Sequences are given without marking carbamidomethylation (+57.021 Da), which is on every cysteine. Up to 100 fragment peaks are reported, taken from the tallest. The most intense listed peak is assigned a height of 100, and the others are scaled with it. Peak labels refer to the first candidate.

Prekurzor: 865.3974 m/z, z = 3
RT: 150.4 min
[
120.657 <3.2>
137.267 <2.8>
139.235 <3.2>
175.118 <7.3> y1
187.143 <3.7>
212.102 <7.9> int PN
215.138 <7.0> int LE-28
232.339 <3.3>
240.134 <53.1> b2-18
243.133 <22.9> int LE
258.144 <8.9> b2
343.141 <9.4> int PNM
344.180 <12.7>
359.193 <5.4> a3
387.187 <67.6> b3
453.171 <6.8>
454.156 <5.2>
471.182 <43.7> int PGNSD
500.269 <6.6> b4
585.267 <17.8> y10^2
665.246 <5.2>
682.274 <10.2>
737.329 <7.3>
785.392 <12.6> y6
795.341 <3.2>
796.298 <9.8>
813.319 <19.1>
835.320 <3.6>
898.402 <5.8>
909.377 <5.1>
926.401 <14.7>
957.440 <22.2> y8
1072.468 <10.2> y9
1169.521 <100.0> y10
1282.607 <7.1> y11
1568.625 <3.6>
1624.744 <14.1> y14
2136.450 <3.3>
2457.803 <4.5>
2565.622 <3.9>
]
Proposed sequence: [Carbamyl]-TLEIPGNSDPNMIPDGDFNSYVR [40%]; else none of these [60%]

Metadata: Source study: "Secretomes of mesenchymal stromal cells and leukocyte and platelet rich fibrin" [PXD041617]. This one is from Homo sapiens. Sample details: material: L-PRF conditioned medium; extract: conditioned medium, 3 kDa ultrafiltration. Proteins were cut into peptides with trypsin. For these measurements the instrument was LTQ Orbitrap Elite and fragmentation was done by HCD.